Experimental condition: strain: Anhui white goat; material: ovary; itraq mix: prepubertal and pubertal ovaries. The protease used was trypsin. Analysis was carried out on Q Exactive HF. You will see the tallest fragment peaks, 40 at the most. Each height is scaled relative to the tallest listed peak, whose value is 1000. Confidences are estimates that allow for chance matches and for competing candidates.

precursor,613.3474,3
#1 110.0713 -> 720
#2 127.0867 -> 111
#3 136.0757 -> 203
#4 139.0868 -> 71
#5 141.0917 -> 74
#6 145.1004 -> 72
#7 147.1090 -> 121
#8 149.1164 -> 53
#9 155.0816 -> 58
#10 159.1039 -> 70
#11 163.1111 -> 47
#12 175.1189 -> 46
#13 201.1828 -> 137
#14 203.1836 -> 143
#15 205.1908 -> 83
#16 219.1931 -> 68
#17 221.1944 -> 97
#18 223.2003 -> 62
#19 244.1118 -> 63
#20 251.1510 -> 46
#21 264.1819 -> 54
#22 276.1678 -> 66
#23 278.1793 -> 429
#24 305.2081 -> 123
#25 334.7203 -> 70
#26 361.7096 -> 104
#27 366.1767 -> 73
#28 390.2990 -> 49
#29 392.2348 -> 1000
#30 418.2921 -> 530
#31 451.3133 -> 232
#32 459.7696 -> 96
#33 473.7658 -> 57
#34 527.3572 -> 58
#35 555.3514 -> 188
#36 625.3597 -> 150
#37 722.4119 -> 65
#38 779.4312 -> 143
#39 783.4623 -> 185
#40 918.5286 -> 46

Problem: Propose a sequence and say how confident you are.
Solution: (+304.21)-LHLDYIGPC(+71.04)K(+304.21), 90%

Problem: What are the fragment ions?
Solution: 110.0713 -> H immonium | 127.0867 -> int(GP-CO) | 136.0757 -> Y immonium | 155.0816 -> int(GP) | 278.1793 -> b2 2+ | 305.2081 -> intact tag | 334.7203 -> b3 2+ | 361.7096 -> y3 2+ | 366.1767 -> int(HLD) | 390.2990 -> a1 | 392.2348 -> b4 2+ | 418.2921 -> b1 | 451.3133 -> y1 | 473.7658 -> b5 2+ | 527.3572 -> a2 | 555.3514 -> b2 | 625.3597 -> y2 | 722.4119 -> y3 | 779.4312 -> y4 | 783.4623 -> b4

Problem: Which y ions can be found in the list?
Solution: y1, y2, y3 and y4.

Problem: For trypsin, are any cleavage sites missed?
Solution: No, none.

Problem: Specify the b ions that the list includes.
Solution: b1, b2, b3, b4 and b5.